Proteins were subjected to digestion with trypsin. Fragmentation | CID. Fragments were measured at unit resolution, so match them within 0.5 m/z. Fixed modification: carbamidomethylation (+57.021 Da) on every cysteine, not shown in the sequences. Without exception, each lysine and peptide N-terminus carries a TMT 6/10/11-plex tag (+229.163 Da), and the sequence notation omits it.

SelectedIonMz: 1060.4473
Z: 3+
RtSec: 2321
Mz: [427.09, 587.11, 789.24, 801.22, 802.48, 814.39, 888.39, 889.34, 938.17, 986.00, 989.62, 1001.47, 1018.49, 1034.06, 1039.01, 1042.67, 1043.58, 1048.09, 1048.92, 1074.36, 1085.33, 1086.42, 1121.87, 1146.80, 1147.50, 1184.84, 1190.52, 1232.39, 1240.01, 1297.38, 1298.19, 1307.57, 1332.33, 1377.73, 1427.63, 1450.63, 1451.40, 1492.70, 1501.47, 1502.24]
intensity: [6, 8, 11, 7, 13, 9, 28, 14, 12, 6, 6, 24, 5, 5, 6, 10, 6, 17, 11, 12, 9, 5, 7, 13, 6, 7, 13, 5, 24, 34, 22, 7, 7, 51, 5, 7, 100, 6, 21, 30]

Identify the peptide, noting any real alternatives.
CGENVVGEGTGCTAMDQVFHVDCFTC
ID confidence: almost certain, 99%

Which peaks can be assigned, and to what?
427.09: y3, 587.11: y4, 789.24: b5, 801.22: y6, 802.48: b14-18^2, 888.39: b6, 889.34: b6 iso1, 938.17: y7, 1039.01: b18-18^2, 1048.09: b18^2, 1074.36: b8, 1085.33: y8, 1086.42: y8 iso1, 1121.87: b19^2, 1146.80: y20^2, 1190.52: b20^2, 1232.39: b10, 1240.01: b21^2, 1297.38: b22^2, 1427.63: y11, 1450.63: b24^2, 1501.47: b25^2

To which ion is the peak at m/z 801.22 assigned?
m/z 801.22 = y6; the last 6 residues (VDCFTC), charge 1+.

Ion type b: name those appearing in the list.
b5, b6, b8, b10, b18, b19, b20, b21, b22, b24 and b25.